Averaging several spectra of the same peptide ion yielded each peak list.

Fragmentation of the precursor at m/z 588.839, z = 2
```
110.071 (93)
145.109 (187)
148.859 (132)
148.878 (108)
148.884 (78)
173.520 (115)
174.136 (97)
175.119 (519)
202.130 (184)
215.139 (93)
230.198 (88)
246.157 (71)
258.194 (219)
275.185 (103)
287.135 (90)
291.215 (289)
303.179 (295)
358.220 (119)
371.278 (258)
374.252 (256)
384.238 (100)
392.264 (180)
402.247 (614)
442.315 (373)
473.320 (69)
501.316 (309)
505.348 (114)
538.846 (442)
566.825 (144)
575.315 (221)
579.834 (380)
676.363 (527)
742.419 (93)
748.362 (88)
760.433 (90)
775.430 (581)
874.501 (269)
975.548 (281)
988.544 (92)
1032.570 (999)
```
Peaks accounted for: 402.247 b3; 775.430 y7; 676.363 y6; 175.119 y1; 579.834 precursor-H2O^2; 501.316 b4; 303.179 b2; 975.548 y9; 874.501 y8; 374.252 a3; 575.315 y5; 145.109 cleaved tag; 202.130 b1; 275.185 a2; 384.238 b3-H2O; 174.136 a1; 215.139 internal TL; 742.419 b7-H2O; 287.135 y2-NH3; 760.433 b7; 473.320 a4
ID: [+144.1021]-GTVVTGTLER
Assignment confidence: firm, 99%
PTMs: an iTRAQ 4-plex tag on the N-terminus
Formula: C47[13C]3H89N14[15N]O17
Intensity explained: 57%

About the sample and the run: Material from Plasmodium falciparum was analysed. The experiment used HCD for fragmentation.